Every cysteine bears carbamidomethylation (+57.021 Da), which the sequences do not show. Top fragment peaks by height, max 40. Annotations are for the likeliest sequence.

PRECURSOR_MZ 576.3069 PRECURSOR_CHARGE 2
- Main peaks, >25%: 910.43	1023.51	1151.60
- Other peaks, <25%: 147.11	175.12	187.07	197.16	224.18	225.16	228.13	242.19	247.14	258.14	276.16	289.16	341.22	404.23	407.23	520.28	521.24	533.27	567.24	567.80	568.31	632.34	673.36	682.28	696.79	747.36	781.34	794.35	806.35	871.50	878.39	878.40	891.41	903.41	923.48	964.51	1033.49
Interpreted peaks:
| m/z | ion |
|---|---|
| 175.12 | y1 +R |
| 533.27 | y4 +EQT |
| 632.34 | y5 +V |
| 747.36 | y6 +D |
| 910.43 | y7 +Y |
| 1023.51 | y8 +I |
| 242.19 | b2 +KI |
| 520.28 | b4 +YD |
| 224.18 | b2-H2O |
| 225.16 | b2-NH3 |
| 567.80 | parent-NH3^2+ |
| 1151.60 | parent |
Best match: KIYDVEQTR, 0.99
Modifications: none
Formula: C50H82N14O17
Calculated monoisotopic mass: 1150.5982 Da
Precursor mass error: +0.9 ppm
Intensity explained: 72%
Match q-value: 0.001
Protein's organism: Homo sapiens
Order not shown by the fragments: E6-T8

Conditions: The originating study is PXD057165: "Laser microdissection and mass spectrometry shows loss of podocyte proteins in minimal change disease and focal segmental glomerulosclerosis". organism=Homo sapiens. The digesting enzyme was trypsin. The instrument used was Q Exactive.